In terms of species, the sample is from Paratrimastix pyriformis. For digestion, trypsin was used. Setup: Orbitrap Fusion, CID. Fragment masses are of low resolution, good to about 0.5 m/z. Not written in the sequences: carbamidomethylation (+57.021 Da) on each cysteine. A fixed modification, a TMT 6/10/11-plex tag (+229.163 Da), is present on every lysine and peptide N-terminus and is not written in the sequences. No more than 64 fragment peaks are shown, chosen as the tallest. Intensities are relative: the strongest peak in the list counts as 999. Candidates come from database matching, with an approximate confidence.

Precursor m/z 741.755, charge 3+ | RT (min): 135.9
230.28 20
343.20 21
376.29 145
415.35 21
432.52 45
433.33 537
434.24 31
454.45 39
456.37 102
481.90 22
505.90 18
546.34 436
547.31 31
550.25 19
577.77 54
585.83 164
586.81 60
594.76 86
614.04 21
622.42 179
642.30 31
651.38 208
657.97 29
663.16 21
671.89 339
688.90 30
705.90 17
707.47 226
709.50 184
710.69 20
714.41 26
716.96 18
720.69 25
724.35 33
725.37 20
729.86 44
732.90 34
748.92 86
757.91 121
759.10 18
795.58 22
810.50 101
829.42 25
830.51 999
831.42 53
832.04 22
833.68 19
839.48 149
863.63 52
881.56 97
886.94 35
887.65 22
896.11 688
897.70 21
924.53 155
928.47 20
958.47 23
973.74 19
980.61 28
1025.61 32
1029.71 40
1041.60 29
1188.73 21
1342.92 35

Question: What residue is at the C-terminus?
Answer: Lysine (K).

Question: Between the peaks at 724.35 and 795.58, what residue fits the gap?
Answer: It works out to 71.23, which fits alanine (A) (residue mass 71.04).

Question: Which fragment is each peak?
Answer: 376.29 y1, 433.33 y2, 546.34 y3, 709.50 y4, 810.50 y5, 881.56 y6, 980.61 y7, 343.20 b1, 456.37 b2, 724.35 b6, 795.58 b7, 1025.61 b9, 622.42 b11++, 671.89 b12++, 707.47 b13++, 757.91 b14++, 839.48 b15++, 896.11 b16++, 924.53 b17++, 415.35 y2-H2O, 863.63 y6-H2O, 748.92 b14-H2O++, 830.51 b15-H2O++, 434.24 y2 iso1, 547.31 y3 iso1, 710.69 y4 iso1

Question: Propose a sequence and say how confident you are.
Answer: LLPGGGATEM[Oxidation]AVATYLGK (high, 99%)

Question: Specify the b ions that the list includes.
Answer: b1, b2, b6, b7, b9, b11, b12, b13, b14, b15, b16 and b17.

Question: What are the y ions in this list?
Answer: y1, y2, y3, y4, y5, y6 and y7.

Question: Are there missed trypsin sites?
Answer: None were missed.